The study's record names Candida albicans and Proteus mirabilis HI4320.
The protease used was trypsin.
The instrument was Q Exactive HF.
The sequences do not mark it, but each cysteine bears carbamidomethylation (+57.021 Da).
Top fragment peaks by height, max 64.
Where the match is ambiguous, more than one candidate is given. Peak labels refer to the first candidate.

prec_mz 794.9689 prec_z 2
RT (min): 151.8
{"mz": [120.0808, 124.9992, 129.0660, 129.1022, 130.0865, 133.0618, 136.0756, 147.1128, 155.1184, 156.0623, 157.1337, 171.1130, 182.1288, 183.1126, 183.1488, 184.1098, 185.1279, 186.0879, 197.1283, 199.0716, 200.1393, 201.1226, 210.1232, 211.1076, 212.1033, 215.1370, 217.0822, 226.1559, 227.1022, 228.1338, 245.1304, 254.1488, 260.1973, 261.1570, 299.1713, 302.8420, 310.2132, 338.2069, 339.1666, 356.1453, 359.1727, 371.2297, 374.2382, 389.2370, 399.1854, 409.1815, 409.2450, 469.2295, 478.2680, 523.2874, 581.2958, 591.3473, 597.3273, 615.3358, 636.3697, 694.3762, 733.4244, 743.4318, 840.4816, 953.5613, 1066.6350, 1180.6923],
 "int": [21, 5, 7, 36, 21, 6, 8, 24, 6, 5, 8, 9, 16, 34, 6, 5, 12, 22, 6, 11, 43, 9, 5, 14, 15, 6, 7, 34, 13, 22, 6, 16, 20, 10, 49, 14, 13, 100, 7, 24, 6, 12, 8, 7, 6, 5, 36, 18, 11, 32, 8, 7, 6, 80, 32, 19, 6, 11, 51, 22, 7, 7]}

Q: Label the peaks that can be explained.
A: 147.1128 [y1]; 260.1973 [y2]; 389.2370 [y3]; 615.3358 [y5]; 743.4318 [y6]; 840.4816 [y7]; 953.5613 [y8]; 1066.6350 [y9]; 1180.6923 [y10]; 338.2069 [b3]; 409.2450 [b4]; 523.2874 [b5]; 636.3697 [b6]; 129.1022 [y1-H2O]; 130.0865 [y1-NH3]; 371.2297 [y3-H2O]; 597.3273 [y5-H2O]; 197.1283 [a2]; 310.2132 [a3]; 157.1337 [internal-LA-CO]; 185.1279 [internal-LA]; 186.0879 [internal-AN]; 200.1393 [internal-NI-CO]; 226.1559 [internal-PK]; 227.1022 [internal-PE]; 228.1338 [internal-NI]; 299.1713 [internal-LAN]; 356.1453 [internal-PEE]; 469.2295 [internal-PEEL]; 581.2958 [internal-PKPEE]; 694.3762 [internal-PKPEEL]

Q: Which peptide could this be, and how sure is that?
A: (-17.03)-QILANILPKPEELK
Est. probability: 99%

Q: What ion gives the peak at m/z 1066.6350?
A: mz=1066.6350; ion=y9; description=the last 9 residues (ILPKPEELK), charge 1+